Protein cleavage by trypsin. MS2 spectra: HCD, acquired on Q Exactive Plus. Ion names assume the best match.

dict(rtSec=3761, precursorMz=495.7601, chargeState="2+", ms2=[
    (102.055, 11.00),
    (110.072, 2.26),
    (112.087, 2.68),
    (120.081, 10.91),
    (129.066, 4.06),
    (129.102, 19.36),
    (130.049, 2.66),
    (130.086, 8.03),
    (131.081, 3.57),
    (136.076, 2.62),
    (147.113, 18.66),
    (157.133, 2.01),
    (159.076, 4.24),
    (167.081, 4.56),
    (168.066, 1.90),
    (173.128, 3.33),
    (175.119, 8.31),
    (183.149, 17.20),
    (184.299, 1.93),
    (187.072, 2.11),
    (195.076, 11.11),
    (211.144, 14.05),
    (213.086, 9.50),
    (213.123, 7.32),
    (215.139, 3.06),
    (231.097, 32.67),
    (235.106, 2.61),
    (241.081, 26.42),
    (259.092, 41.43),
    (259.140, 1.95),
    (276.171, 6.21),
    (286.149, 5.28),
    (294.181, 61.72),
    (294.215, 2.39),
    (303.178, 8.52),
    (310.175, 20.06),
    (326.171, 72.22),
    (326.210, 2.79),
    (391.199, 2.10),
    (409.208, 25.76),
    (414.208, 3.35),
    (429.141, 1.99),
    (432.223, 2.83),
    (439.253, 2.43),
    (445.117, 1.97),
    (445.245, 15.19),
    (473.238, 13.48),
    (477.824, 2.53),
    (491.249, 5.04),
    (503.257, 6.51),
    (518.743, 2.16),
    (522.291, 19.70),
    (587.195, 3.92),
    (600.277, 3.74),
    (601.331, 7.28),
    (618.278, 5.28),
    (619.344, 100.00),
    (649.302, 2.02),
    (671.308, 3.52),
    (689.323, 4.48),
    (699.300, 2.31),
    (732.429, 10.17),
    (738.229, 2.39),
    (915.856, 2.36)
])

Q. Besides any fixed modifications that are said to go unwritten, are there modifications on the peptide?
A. No, none.

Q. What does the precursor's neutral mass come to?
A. Neutral mass = 2 × (m/z − 1.00728) = 989.506 Da.

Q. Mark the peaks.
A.
| m/z | ion |
|---|---|
| 147.113 | y1 +K |
| 294.181 | y2 +F |
| 409.208 | y3 +D |
| 522.291 | y4 +L |
| 619.344 | y5 +P |
| 310.175 | y5 2+ |
| 732.429 | y6 +I |
| 259.092 | b2 +EE |
| 129.102 | y1-H2O |
| 130.086 | y1-NH3 |
| 276.171 | y2-H2O |
| 391.199 | y3-H2O |
| 601.331 | y5-H2O |
| 241.081 | b2-H2O |
| 102.055 | a1 |
| 231.097 | a2 |
| 183.149 | IP-CO internal |
| 211.144 | IP internal |
| 326.171 | PLD internal |
| 439.253 | IPLD internal |
| 473.238 | PLDF internal |
| 120.081 | imm F |

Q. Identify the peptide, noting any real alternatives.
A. EEIPLDFK
ID confidence: 99%

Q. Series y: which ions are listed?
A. y1, y2, y3, y4, y5 and y6.